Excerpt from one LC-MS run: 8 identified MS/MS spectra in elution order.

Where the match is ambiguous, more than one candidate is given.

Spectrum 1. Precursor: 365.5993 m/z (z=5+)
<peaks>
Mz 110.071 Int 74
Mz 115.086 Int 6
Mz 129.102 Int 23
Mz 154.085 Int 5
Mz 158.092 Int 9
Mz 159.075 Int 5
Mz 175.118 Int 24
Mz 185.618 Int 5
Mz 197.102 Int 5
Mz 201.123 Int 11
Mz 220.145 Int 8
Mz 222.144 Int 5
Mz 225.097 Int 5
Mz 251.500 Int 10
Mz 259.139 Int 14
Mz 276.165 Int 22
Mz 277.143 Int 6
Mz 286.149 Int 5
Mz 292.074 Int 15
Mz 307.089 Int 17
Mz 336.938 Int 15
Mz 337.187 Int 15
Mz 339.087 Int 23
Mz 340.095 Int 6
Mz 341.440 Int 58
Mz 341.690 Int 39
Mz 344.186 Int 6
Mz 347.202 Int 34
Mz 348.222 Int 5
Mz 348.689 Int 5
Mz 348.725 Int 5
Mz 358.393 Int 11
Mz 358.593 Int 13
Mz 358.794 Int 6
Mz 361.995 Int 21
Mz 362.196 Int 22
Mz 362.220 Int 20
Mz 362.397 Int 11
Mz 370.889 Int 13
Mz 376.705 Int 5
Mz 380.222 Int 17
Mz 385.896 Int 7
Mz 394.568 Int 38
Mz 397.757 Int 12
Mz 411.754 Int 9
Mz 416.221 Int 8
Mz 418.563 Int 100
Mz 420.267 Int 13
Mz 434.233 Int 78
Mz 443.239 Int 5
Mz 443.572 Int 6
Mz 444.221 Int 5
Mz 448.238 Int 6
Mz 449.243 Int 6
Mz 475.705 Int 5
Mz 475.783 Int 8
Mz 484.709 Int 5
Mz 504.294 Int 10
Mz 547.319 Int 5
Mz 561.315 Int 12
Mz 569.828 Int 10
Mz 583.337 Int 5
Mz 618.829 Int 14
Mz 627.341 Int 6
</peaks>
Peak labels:
175.12,y(1)
276.17,y(2)
347.20,y(3)
434.23,y(4)
286.15,y(5)^2+
185.62,b(3)^2+
420.27,b(7)^2+
569.83,b(10)^2+
380.22,b(10)^3+
627.34,b(11)^2+
418.56,b(11)^3+
158.09,y(1)-NH3
259.14,y(2)-NH3
416.22,y(4)-H2O
277.14,y(5)-H2O^2+
484.71,y(9)-NH3^2+
197.10,b(2)-NH3
362.22,b(6)-NH3^2+
411.75,b(7)-NH3^2+
475.78,b(8)-NH3^2+
504.29,b(9)-NH3^2+
561.32,b(10)-NH3^2+
618.83,b(11)-NH3^2+
362.00,prec-H2O^5+
362.20,prec-NH3^5+
159.08,int SA
225.10,int HS
110.07,H immonium
362.40,prec-NH3^5+ isotope
Assignment: GRRTLRVQGNDHSATR
Est. probability: 99%
Also possible: -
Error: -1.2 ppm
Species: Homo sapiens

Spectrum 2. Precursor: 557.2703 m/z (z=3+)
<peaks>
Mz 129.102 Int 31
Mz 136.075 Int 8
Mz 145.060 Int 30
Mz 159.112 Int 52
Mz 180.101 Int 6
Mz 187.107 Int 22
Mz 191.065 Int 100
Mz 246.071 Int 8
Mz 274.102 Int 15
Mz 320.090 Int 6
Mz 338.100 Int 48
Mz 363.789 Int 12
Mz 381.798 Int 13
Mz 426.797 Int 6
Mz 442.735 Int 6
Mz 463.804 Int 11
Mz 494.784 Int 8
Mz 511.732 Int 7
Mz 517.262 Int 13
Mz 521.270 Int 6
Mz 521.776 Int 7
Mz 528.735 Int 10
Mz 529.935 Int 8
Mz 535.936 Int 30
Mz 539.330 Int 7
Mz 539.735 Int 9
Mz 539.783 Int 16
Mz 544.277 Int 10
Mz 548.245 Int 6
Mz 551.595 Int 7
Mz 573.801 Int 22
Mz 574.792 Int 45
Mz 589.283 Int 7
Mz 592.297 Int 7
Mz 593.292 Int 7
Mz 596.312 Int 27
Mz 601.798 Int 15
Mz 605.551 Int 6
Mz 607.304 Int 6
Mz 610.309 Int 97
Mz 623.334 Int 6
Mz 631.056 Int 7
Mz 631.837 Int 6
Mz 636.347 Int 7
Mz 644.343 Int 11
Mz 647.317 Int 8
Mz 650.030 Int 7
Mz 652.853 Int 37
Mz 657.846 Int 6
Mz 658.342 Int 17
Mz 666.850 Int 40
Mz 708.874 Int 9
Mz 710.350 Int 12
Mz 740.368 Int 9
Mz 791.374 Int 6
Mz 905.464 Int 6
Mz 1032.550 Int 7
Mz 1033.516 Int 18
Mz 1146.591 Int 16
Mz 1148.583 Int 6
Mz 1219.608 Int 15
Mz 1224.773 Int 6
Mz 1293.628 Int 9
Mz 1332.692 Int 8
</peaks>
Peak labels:
191.07,y(2)
338.10,y(3)
187.11,b(2)
1148.58,b(11)
574.79,b(11)^2+
1219.61,b(12)
610.31,b(12)^2+
1332.69,b(13)
666.85,b(13)^2+
740.37,b(14)^2+
274.10,y(3)-CH4SO
320.09,y(3)-H2O
601.80,b(12)-NH3^2+
657.85,b(13)-H2O^2+
658.34,b(13)-NH3^2+
159.11,a(2)
535.94,prec-CH4SO^3+
551.60,prec-NH3^3+
136.08,Y immonium
Assignment: SVNKYRGTAGNALM[Oxidation]DG
Est. probability: 90%
Also possible: -
Error: +0.1 ppm
Species: Homo sapiens

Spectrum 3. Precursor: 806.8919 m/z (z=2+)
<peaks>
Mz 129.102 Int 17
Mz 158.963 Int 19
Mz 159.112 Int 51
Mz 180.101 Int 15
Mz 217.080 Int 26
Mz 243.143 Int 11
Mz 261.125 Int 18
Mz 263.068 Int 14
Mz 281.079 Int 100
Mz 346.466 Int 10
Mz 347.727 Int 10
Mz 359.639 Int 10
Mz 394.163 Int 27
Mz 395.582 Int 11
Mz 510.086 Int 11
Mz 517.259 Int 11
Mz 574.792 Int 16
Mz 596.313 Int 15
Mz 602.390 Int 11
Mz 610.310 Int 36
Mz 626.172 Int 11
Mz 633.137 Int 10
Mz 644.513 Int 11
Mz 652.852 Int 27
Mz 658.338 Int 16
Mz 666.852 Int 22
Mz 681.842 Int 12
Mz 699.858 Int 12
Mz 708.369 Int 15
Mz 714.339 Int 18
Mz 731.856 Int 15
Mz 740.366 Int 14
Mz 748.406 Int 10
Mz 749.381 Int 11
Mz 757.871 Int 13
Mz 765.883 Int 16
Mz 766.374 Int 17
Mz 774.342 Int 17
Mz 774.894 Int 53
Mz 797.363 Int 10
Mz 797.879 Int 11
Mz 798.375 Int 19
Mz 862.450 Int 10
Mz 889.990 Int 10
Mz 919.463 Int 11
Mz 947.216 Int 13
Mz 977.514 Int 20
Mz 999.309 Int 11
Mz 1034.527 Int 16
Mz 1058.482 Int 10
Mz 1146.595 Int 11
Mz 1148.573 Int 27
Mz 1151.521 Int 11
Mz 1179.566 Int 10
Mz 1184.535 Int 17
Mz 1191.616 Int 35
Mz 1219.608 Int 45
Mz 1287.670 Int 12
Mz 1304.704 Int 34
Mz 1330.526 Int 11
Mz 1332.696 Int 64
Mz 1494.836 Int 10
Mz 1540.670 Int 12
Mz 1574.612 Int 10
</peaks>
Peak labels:
281.08,y(2)
394.16,y(3)
1184.54,y(11)
748.41,b(6)
977.51,b(9)
1034.53,b(10)
1148.57,b(11)
574.79,b(11)^2+
1219.61,b(12)
610.31,b(12)^2+
1332.70,b(13)
666.85,b(13)^2+
740.37,b(14)^2+
217.08,y(2)-CH4SO
263.07,y(2)-H2O
658.34,b(13)-NH3^2+
731.86,b(14)-NH3^2+
159.11,a(2)
1191.62,a(12)
1304.70,a(13)
774.89,prec-CH4SO^2+
797.88,prec-H2O^2+
798.38,prec-NH3^2+
243.14,int NK
261.13,int LM[Oxidation]
Assignment: SVNKYRGTAGNALM[Oxidation]D
Est. probability: 99%
Also possible: -
Error: +1.1 ppm
Species: Homo sapiens

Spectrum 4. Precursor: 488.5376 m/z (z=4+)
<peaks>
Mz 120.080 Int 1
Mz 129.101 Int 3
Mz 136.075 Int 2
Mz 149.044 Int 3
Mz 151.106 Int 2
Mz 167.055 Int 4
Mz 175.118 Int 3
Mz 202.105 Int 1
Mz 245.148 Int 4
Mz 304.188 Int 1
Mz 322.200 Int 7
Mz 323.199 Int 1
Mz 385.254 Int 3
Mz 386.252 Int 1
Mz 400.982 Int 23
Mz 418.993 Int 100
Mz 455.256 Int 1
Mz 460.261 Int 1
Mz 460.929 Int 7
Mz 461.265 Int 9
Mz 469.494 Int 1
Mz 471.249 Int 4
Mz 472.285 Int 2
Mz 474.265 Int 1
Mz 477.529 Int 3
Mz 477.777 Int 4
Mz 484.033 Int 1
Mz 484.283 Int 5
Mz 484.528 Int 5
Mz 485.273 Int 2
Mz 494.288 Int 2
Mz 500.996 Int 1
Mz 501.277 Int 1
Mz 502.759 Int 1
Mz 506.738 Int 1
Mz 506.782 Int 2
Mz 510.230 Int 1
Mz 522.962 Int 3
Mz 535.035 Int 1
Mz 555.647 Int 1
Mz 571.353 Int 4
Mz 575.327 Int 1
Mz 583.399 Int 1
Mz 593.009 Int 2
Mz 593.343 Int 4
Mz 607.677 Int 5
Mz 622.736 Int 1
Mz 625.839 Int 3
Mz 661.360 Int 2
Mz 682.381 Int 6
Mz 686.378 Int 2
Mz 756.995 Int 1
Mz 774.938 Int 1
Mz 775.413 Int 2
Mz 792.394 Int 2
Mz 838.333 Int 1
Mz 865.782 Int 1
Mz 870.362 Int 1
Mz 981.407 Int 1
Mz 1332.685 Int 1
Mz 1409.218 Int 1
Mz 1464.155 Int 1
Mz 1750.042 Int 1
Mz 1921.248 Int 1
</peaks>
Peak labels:
175.12,y(1)
385.25,y(3)
472.29,y(4)
571.35,y(5)
686.38,y(6)
460.26,y(17)^4+
323.20,b(9)^3+
460.93,b(13)^3+
522.96,b(15)^3+
593.01,b(17)^3+
575.33,b(11)-NH3^2+
682.38,b(13)-NH3^2+
774.94,b(15)-H2O^2+
484.03,prec-H2O^4+
386.25,y(3) isotope
461.27,b(13)^3+ isotope
Assignment: IGRAGTVRRQAVDVSPLR
Est. probability: 90%
Also possible: -
Error: -1.1 ppm
Species: Homo sapiens

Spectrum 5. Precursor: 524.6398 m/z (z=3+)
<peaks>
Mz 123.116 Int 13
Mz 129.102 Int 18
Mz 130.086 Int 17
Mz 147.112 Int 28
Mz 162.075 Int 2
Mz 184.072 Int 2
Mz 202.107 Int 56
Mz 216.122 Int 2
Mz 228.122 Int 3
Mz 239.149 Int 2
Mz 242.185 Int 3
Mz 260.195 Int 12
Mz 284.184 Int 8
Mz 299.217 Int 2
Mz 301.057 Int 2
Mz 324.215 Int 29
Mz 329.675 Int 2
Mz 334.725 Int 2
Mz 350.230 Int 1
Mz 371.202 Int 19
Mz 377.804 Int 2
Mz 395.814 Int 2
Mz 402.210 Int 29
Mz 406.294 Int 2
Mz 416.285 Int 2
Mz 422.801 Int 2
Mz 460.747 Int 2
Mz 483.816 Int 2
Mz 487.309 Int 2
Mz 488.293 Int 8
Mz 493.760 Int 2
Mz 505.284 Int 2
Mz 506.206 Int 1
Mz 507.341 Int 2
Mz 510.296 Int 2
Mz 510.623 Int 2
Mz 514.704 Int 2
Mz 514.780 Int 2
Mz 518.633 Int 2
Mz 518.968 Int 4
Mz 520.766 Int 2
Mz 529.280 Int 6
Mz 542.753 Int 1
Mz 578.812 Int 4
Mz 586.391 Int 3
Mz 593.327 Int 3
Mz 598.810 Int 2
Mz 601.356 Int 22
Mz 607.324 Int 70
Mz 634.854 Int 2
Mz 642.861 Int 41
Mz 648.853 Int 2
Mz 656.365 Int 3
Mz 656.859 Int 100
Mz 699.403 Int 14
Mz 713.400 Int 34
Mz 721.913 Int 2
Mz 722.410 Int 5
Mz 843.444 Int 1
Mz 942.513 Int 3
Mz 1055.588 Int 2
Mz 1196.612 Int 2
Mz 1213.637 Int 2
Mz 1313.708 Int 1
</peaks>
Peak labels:
147.11,y(1)
260.20,y(2)
416.29,y(4)
586.39,y(6)
601.36,y(11)^2+
371.20,b(3)
329.68,b(5)^2+
493.76,b(8)^2+
529.28,b(9)^2+
578.81,b(10)^2+
1213.64,b(11)
607.32,b(11)^2+
656.86,b(12)^2+
713.40,b(13)^2+
129.10,y(1)-H2O
130.09,y(1)-NH3
242.19,y(2)-H2O
239.15,b(2)-NH3
520.77,b(9)-NH3^2+
1196.61,b(11)-NH3
598.81,b(11)-NH3^2+
518.63,prec-H2O^3+
Assignment: VRDMRQTVAVGVIK
Est. probability: 99%
Also possible: -
Error: -0.1 ppm

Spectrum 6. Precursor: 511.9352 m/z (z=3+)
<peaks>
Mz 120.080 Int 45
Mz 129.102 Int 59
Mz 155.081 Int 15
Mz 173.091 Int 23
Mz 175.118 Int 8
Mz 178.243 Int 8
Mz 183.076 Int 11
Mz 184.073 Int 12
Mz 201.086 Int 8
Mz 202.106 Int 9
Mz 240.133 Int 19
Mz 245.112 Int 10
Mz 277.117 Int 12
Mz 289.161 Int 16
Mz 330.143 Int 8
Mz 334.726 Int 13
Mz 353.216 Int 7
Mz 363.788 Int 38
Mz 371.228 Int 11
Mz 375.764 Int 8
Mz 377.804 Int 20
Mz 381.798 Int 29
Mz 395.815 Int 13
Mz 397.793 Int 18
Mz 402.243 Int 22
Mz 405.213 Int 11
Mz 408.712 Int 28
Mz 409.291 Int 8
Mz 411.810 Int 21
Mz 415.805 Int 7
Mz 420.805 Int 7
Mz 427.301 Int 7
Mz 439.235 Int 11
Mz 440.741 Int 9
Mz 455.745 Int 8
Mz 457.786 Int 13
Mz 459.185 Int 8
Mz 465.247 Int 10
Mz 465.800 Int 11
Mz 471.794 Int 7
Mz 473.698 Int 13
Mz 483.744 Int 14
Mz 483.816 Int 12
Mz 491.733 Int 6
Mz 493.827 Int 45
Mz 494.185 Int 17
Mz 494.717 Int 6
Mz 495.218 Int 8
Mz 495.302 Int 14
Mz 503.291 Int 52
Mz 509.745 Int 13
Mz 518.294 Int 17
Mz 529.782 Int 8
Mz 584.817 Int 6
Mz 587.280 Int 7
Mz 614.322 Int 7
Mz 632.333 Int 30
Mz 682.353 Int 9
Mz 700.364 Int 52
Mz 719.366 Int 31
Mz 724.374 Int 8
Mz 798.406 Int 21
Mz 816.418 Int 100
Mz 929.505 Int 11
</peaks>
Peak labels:
175.12,y(1)
289.16,y(2)
402.24,y(3)
503.29,y(4)
632.33,y(5)
719.37,y(6)
816.42,y(7)
408.71,y(7)^2+
929.51,y(8)
201.09,b(2)
614.32,y(5)-H2O
584.82,y(10)-H2O^2+
183.08,b(2)-H2O
330.14,b(3)-H2O
459.19,b(4)-H2O
587.28,b(5)-H2O
700.36,b(6)-H2O
798.41,b(7)-NH3
173.09,a(2)
277.12,int FE
353.22,int EKI-H2O
371.23,int EKI
405.21,int FEK
518.29,int FEKI
120.08,F immonium
Assignment: EAFEKIPSETLNR
Est. probability: 99%
Also possible: -
Error: +0.2 ppm
Species: Homo sapiens

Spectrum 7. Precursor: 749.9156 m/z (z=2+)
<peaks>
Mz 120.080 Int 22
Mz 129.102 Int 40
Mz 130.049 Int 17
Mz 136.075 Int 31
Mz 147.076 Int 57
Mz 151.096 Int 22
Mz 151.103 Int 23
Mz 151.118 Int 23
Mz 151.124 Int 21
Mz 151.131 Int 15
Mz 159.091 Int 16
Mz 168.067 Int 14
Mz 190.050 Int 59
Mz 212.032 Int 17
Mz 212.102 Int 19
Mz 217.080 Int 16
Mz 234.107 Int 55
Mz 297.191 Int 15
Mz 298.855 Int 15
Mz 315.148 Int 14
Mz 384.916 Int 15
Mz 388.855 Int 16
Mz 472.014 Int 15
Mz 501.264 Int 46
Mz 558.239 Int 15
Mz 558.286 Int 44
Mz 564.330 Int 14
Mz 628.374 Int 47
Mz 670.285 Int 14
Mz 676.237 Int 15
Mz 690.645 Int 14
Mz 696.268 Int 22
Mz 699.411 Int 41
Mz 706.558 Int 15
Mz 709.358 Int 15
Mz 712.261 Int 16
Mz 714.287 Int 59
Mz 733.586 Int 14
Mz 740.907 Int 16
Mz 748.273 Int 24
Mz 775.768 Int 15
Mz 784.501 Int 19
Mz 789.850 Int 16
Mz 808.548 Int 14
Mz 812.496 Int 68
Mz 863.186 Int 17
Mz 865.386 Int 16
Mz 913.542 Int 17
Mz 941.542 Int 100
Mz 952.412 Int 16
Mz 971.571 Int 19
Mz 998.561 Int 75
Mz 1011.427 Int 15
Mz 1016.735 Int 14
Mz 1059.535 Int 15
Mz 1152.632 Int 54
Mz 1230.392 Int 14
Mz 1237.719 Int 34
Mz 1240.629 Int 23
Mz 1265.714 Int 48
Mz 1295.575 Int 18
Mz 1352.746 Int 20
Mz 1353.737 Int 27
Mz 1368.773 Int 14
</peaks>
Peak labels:
147.08,y(1)
234.11,y(2)
501.26,y(5)
558.29,y(6)
628.37,b(6)
699.41,b(7)
812.50,b(8)
941.54,b(9)
998.56,b(10)
1152.63,b(12)
1265.71,b(13)
1352.75,b(14)
130.05,y(1)-NH3
217.08,y(2)-NH3
784.50,a(8)
913.54,a(9)
1237.72,a(13)
740.91,prec-H2O^2+
212.10,int GPG
1353.74,b(14) isotope
Assignment: SRGTLLALEGPGLSQ
Est. probability: 99%
Also possible: -
Error: +1.0 ppm
Species: Homo sapiens

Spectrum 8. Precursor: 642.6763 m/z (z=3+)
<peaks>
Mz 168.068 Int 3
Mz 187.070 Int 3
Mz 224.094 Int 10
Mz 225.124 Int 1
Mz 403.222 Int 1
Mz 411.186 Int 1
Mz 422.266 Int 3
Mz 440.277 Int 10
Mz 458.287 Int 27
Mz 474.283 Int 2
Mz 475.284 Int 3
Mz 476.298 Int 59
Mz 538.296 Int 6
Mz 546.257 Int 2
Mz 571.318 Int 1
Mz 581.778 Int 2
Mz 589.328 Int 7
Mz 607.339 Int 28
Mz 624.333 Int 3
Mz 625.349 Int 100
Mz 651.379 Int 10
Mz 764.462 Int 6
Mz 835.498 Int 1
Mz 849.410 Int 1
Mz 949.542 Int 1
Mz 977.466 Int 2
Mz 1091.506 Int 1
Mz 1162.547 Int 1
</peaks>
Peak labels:
538.30,y(4)
651.38,y(5)
764.46,y(6)
835.50,y(7)
949.54,y(8)
225.12,b(2)
411.19,b(4)
849.41,b(7)
977.47,b(8)
1091.51,b(9)
546.26,b(9)^2+
1162.55,b(10)
581.78,b(10)^2+
Assignment: [Gln->pyro-Glu]-QLGEYKFQNALLVRYT
Est. probability: 90%
Also possible: -
Error: +1.2 ppm
Species: Homo sapiens

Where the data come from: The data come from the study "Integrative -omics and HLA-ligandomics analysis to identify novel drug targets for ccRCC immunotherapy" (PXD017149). The sample originates from Homo sapiens. HLA ligandomics of clear cell renal cell carcinoma tumors, paired non-tumor kidney tissue and benign tissues was used to find tumor-exclusive HLA-presented peptides. These were intersected with ccRCC-enriched pathway genes from transcriptomics to propose immunotherapy targets. The sample: material: tumor tissue; clinical group: clear cell renal cell carcinoma; extract: HLA class II peptides (Tü39 and L243 immunoprecipitation). Peptides analyzed as is, no protease digest. The instrument was LTQ Orbitrap, and the fragmentation method was HCD.